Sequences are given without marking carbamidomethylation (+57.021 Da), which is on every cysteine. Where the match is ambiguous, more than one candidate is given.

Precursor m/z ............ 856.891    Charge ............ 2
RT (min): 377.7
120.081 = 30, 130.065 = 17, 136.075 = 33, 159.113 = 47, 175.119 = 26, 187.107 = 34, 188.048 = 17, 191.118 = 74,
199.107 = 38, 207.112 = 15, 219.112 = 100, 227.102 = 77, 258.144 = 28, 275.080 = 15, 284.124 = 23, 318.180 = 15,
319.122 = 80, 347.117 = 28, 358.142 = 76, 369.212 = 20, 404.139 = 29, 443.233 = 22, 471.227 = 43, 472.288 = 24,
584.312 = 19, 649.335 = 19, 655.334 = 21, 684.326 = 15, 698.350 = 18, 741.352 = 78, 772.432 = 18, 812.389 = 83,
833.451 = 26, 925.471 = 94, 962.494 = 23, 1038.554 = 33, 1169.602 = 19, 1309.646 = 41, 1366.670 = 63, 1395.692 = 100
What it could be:
#1 CWGPSYEAIEMTLR - 0.90
Modifications: only the fixed ones
Calculated mass: 1711.7698 Da
Share of listed intensity explained: 25%
Bonds covered: 6 of 13
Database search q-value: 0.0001
Measured neutral mass: 1711.767 Da
Fragment assignments: a2 (319.122), y12 (1366.670), y11 (1309.646), Imm-Y (136.075), b3 (404.139), b2 (347.117), y1 (175.119), y7 (833.451), y8 (962.494), y11 2+ (655.334), y5 (649.335)
Apparently also in the isolation window: AFVPEMIIAGTSAYSR/2 at m/z 856.94, with b2 (219.112), b3 (318.180), y6 (684.326), y7 (741.352), y8 (812.389), y9 (925.471), y10 (1038.554), y11 (1169.602), y13 (1395.692)

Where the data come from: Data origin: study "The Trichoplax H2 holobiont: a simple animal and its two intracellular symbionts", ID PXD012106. Source organism: Trichoplax sp. H2. Recorded for this sample: material: whole animals. Digestion protease: trypsin. Data were collected with HCD fragmentation on Q Exactive.